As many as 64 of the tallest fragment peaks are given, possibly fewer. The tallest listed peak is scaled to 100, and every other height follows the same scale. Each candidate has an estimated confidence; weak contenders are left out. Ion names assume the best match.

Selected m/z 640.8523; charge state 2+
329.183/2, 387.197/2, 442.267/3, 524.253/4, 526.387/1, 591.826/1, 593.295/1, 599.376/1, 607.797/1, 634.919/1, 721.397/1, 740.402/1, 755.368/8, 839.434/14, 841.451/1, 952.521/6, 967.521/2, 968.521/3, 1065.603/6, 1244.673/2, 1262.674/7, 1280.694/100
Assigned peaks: 387.197 -> y3 | 524.253 -> y4 | 839.434 -> y6 | 952.521 -> y7 | 1065.603 -> y8 | 329.183 -> b3 | 442.267 -> b4 | 1280.694 -> prec
Match: NTLITK(+86.04)HPDR
How sure: 0.85
Formula: C55H93N17O18; Theoretical neutral mass: 1279.6884 Da; Precursor error: +1.2 ppm; Intensity explained: 81%; Source protein: Peripheral plasma membrane protein CASK (Cask, O70589); Position in protein: 757-766; Species: Mus musculus; Measured neutral mass: 1279.690 Da; Order not shown by the fragments: N1-T2, T5-K6, P8-R10

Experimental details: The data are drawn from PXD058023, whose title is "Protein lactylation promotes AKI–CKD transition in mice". The sample comes from Mus musculus. Sample conditions: material: kidney. The digest was prepared with trypsin. The mass spectrometer used for acquisition was timsTOF Pro. Processing: isotope clusters collapsed and converted to charge 1; other peaks left as measured.